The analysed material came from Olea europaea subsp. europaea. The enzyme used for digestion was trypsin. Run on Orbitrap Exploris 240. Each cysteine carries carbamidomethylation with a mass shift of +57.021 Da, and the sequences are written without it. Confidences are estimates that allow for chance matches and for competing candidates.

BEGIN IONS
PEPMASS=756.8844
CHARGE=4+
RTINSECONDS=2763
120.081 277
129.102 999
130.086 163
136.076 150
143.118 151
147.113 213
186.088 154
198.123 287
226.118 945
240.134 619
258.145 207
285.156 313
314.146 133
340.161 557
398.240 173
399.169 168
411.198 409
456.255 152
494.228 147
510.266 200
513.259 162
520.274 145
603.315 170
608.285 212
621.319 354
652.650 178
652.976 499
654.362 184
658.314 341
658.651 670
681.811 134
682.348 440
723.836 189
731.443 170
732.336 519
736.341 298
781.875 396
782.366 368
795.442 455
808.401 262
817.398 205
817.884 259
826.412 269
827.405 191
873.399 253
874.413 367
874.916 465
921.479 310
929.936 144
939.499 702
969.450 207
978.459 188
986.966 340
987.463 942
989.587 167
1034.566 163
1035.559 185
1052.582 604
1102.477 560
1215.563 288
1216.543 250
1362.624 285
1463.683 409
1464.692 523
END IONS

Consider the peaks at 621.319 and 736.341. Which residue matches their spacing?
Measured gap 115.022 versus residue mass 115.027: a match to aspartate (D).

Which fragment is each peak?
y1 +K 147.113
y5 520.274
y6 +T 621.319
y7 +D 736.341
y8 +H 873.399
y9 +N 987.463
y9(2+) 494.228
y10 +D 1102.477
y11 +I 1215.563
y11(2+) 608.285
y12 +F 1362.624
y12(2+) 681.811
y13 +T 1463.683
y13(2+) 732.336
y14(2+) +V 781.875
y15(2+) +A 817.398
y16(2+) +N 874.413
y18(2+) +PQ 986.966
y18(3+) 658.314
b2 +EK 258.145
b8 826.412
b9 +I 939.499
b10 +L 1052.582
y1-H2O 129.102
y1-NH3 130.086
y6-H2O 603.315
y9-H2O 969.450
y13-NH3(2+) 723.836
y17-NH3(2+) 929.936
y18-NH3(2+) 978.459
b2-H2O 240.134
b8-H2O 808.401
b9-H2O 921.479
b10-H2O 1034.566
b10-NH3 1035.559
internal NA 186.088
internal PQ-CO 198.123
internal PQ 226.118
internal NAV 285.156
internal QNA 314.146
internal PQN 340.161
internal PPGM[+15.9949] 399.169
internal PQNA 411.198
internal PQNAV 510.266
F immonium 120.081
y18(3+) isotope 658.651
y16(2+) isotope 874.916
y13 isotope 1464.692

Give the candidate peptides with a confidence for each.
  EKPPGM[+15.9949]IGILPQNAVTFIDNHDTGSTQK (high)

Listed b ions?
b2, b8, b9 and b10.